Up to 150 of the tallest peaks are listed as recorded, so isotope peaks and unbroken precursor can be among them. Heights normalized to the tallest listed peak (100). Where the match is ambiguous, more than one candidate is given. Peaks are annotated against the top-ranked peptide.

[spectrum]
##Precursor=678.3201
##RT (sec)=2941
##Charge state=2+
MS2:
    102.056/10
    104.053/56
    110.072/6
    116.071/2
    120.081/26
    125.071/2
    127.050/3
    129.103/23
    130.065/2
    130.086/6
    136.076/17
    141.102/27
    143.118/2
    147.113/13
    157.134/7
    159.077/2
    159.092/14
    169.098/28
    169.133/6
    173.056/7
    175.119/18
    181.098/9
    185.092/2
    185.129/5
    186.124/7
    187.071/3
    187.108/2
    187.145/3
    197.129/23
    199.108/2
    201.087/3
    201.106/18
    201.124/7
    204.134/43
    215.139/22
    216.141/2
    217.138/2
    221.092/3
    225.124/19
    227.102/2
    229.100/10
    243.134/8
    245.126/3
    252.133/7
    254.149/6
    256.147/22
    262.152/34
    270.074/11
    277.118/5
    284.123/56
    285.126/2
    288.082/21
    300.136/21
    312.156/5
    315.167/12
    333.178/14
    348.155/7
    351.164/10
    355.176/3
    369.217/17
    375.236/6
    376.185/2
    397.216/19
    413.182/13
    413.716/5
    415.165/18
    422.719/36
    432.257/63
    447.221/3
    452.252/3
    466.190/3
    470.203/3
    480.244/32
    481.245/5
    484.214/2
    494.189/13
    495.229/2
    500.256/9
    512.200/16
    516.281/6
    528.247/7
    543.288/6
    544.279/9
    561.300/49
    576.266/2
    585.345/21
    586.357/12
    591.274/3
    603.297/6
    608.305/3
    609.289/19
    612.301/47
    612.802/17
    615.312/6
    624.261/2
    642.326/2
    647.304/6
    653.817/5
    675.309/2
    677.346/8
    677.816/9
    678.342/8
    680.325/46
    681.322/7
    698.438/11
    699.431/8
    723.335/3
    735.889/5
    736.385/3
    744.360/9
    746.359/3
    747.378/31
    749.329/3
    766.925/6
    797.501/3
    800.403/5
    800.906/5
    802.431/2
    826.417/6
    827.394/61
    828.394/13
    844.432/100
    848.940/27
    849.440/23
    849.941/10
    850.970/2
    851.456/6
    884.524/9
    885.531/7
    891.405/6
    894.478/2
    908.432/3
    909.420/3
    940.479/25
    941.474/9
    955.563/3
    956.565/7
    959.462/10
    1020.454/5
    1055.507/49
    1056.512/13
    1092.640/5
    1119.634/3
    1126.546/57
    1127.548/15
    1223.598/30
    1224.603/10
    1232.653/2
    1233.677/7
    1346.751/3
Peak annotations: 175.119 [y(1) +R]; 262.152 [y(2) +S]; 375.236 [y(3) +I]; 432.257 [y(4) +G]; 561.300 [y(5) +E]; 747.378 [y(6) +W]; 844.432 [y(7) +P]; 422.719 [y(7)^2]; 959.462 [y(8) +D]; 225.124 [b(2) +(pyro)-QL]; 512.200 [b(5) +GDD]; 245.126 [y(2)-NH3]; 543.288 [y(5)-H2O]; 544.279 [y(5)-NH3]; 826.417 [y(7)-H2O]; 413.716 [y(7)-H2O^2]; 494.189 [b(5)-H2O]; 197.129 [a(2)]; 254.149 [a(3)]; 288.082 [internal-GDD]; 413.182 [internal-PWE]; 470.203 [internal-PWEG]; 102.056 [imm E]; 159.092 [imm W]
Putative peptide: (pyro)-QLGDDPWEGISR (0.99)
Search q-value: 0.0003
Precursor neutral mass: 1354.626 Da
Order not fixed by the main ion series: Q1-L2, G3-D4
Apparently also in the isolation window: MPADLFAEFEGK (2+), giving 147.113 [y(1)]; 204.134 [y(2)]; 229.100 [b(2)]; 300.136 [b(3)]; 333.178 [y(3)]; 415.165 [b(4)]; 480.244 [y(4)]; 528.247 [b(5)]; 609.289 [y(5)]; 680.325 [y(6)]; 746.359 [b(7)]; 827.394 [y(7)]; 940.479 [y(8)]; 1055.507 [y(9)]; 1126.546 [y(10)]; 1223.598 [y(11)]

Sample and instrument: Species: Burkholderia sp. H5.7(2011). Sample details: strain: SRS-46; genome: SAMN08567954; material: cells; treatment: untreated (no uranium); dose: 0 µM uranium; time: 1 day; medium: 4 M medium with 0.04% yeast extract. The peptides come from proteins digested with trypsin. The mass spectrometer was Q Exactive.